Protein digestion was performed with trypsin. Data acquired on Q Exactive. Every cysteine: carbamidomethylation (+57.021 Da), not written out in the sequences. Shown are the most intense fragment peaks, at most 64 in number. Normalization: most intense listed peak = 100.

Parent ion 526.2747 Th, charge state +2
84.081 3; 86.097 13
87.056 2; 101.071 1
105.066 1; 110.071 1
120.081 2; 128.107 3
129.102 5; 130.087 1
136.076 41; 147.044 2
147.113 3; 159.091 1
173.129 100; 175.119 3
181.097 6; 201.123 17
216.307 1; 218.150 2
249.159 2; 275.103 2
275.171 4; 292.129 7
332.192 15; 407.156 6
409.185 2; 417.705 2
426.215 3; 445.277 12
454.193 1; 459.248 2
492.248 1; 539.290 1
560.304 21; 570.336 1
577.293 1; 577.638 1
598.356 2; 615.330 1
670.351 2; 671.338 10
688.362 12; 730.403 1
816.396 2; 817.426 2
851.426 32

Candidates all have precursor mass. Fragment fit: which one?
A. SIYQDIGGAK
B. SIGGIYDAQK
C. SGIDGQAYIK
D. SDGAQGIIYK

Chosen: A (SIYQDIGGAK). Matched b and y ion counts: 11 for A, 5 for B, 1 for C and 1 for D.

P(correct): 0.99
Assignments:
- 84.081: imm. K-NH3
- 86.097: imm. L/I
- 101.071: imm. Q
- 129.102: y1-H2O
- 130.087: y1-NH3
- 136.076: imm. Y
- 147.113: y1
- 173.129: a2
- 201.123: b2
- 218.150: y2
- 275.171: y3
- 292.129: int. YQ
- 332.192: y4
- 407.156: int. YQD
- 417.705: y8-NH3++
- 426.215: y8++
- 445.277: y5
- 492.248: b4
- 560.304: y6
- 670.351: y7-H2O
- 671.338: y7-NH3
- 688.362: y7
- 816.396: b8-H2O
- 851.426: y8